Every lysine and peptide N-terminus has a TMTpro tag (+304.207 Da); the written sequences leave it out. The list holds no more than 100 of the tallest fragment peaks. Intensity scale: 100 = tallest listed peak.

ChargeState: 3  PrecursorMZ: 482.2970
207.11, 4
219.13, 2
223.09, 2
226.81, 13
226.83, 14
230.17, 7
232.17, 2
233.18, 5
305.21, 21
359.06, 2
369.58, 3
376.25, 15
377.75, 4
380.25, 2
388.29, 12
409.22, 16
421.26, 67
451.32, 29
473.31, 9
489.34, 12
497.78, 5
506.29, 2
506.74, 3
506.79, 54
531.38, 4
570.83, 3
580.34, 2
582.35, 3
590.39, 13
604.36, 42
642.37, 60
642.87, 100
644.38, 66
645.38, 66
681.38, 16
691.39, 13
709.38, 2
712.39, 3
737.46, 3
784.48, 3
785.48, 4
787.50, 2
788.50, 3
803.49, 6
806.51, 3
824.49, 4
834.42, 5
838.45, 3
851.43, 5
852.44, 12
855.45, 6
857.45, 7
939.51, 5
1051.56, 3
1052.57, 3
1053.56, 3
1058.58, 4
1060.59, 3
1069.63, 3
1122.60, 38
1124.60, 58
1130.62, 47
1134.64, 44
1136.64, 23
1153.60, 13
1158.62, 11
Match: AIDSFRK (prob. 99%)
Formula: C53[13C]14H111N13[15N]4O17
Calculated monoisotopic mass: 1443.8695 Da
Precursor mass error: -0.2 ppm
Backbone bonds with an ion: 6 of 6
Protein match: Leucine--tRNA ligase (leuS, Q6MQU3)
Position in protein: 103-109
Protein's organism: Bdellovibrio bacteriovorus
Neutral mass: 1443.869 Da
Residues the ladder does not order: none
Peaks accounted for:
tag ion 305.21
b1 376.25
y3^2+ 377.75
y4^2+ 421.26
y1 451.32
b2 489.34
b6^2+ 497.78
y2-NH3 590.39
b3 604.36
b4 691.39
y3-NH3 737.46
y4-NH3 824.49
b5 838.45
y5-NH3 939.51
y6 1069.63

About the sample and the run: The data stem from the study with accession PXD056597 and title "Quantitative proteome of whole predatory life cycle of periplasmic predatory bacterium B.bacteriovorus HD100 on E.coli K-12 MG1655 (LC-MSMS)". Species: Bdellovibrio bacteriovorus HD100. Sample details: strain: HD100 and K-12 MG1655; material: cell pellet; genotype: wild type; medium: Ca/HEPES buffer. Cleaved with trypsin. Spectra were acquired on Orbitrap Fusion Lumos.